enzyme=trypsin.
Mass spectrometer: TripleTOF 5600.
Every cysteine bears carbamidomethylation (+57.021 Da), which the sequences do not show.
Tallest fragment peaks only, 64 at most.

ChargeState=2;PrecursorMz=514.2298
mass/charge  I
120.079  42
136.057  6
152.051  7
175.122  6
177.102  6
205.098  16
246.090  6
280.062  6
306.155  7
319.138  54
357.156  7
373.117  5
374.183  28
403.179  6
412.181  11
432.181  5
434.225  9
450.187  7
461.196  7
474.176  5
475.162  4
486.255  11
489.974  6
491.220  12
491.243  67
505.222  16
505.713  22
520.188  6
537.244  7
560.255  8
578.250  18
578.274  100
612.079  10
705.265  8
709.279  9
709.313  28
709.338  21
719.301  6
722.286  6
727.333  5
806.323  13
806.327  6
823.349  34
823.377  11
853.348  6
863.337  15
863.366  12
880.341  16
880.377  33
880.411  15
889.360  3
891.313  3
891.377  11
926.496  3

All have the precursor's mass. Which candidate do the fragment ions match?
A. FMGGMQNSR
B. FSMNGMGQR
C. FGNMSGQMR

Result: C, FGNMSGQMR.

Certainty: firm
What each peak is: immonium F at 120.08, y1 at 175.12, a2 at 177.10, b2 at 205.10, internal NM at 246.09, y2 at 306.16, b3 at 319.14, y7-H2O++ at 403.18, y7++ at 412.18, y8-NH3++ at 432.18, y3 at 434.23, b4 at 450.19, y4 at 491.24, precursor-H2O++ at 505.22, precursor-NH3++ at 505.71, b5-NH3 at 520.19, y5-H2O at 560.26, y5 at 578.27, b7-NH3 at 705.27, y6 at 709.31, b7 at 722.29, y7-NH3 at 806.33, y7 at 823.35, b8 at 853.35, y8-NH3 at 863.34, y8 at 880.38